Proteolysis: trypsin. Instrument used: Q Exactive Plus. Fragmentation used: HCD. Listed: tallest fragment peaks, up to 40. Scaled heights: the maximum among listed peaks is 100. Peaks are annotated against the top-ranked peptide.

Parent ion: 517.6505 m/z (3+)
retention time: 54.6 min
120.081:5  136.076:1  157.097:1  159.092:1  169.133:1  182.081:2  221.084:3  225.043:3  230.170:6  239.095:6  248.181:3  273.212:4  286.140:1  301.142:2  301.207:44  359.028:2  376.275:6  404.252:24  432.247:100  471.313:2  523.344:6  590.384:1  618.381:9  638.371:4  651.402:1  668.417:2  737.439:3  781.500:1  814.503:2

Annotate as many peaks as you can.
mz,ion
120.08,imm F
230.17,cleaved tag
376.28,y1+
471.31,b3+
523.34,y2+
590.38,a4+
618.38,b4+
638.37,y3+
737.44,y4+
814.50,b6+

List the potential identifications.
(+229.16)-LAGFPVVDFK(+229.16), confident, 98%

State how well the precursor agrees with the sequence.
The theoretical m/z is 517.6497, which gives an error of +1.5 ppm.

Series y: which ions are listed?
y1, y2, y3 and y4.